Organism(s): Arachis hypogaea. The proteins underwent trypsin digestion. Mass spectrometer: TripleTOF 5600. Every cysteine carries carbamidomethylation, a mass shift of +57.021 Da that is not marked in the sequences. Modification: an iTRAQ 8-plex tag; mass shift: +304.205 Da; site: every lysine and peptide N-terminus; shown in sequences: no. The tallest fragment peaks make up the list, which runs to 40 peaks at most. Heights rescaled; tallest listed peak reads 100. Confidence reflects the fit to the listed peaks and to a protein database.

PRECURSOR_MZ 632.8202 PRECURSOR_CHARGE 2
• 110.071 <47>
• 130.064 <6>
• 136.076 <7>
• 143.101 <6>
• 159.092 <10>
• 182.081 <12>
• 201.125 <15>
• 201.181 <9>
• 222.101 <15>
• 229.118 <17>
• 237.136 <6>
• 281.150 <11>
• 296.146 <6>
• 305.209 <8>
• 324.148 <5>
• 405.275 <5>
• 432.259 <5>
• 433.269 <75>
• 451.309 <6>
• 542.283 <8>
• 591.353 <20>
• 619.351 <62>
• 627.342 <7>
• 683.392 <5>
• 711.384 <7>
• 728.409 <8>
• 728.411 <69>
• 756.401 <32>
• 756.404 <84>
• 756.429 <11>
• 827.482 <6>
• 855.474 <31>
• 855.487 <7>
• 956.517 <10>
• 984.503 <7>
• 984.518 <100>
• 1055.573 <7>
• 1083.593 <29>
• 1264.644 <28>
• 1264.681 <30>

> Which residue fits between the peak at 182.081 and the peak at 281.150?
The peaks are 99.069 apart, matching valine (V) with residue mass 99.068.

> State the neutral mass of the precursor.
M = (m/z − 1.00728) × 2 = 1263.626 Da.

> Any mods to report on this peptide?
No modification to report.

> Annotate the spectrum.
y1 +Y: 182.08
y2 +V: 281.15
b1 +Q: 433.27
b2 +W: 619.35
b3 +H: 756.40
b4 +V: 855.47
b5 +E: 984.52
b6 +V: 1083.59
b6^2: 542.28
a1: 405.28
a2: 591.35
a3: 728.41
a4: 827.48
a5: 956.52
parent: 1264.64
internal VE-CO: 201.13
internal VE: 229.12
internal HV: 237.14
internal WH-CO: 296.15
internal WH: 324.15
imm H: 110.07
imm Y: 136.08
imm W: 159.09
whole tag: 305.21

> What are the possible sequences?
QWHVEVY, near certain, 99%